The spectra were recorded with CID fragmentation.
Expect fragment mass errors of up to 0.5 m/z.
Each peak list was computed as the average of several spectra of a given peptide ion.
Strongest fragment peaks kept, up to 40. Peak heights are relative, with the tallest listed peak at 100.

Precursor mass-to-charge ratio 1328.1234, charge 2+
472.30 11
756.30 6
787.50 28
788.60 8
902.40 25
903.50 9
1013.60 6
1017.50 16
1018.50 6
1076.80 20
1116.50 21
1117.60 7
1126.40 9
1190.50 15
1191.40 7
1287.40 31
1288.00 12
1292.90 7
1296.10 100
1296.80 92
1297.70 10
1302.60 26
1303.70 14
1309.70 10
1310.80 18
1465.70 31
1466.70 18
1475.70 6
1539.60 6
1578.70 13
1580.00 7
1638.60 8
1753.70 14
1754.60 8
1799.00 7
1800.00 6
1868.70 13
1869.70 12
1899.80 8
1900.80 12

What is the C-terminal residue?
Residue: arginine (R).

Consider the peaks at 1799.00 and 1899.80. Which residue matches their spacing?
The match is threonine (T): gap 100.80, residue mass 101.05.

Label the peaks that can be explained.
472.30 y4
787.50 y7 +SLD
902.40 y8 +D
1017.50 y9 +D
1116.50 y10 +V
1302.60 y11 +W
1465.70 y12 +Y
1578.70 y13 +I
1799.00 y15 +GY
1899.80 y16 +T
1076.80 y18++ +HD
756.30 b7
1190.50 b11
1539.60 b13 +YW
1638.60 b14 +V
1753.70 b15 +D
1868.70 b16 +D
788.60 y7 M+1
903.50 y8 M+1
1018.50 y9 M+1
1117.60 y10 M+1
1191.40 b11 M+1
1303.70 y11 M+1
1466.70 y12 M+1
1754.60 b15 M+1
1800.00 y15 M+1
1869.70 b16 M+1
1900.80 y16 M+1

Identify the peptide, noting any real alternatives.
GLAM[Oxidation]DHDTGYIYWVDDSLDLIAR
P(correct): 99%

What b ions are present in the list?
b7, b11, b13, b14, b15 and b16.

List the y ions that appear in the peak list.
y4, y7, y8, y9, y10, y11, y12, y13, y15, y16 and y18.

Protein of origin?
Low-density lipoprotein receptor-related protein 2 (Lrp2, P98158), residues 2239 to 2261.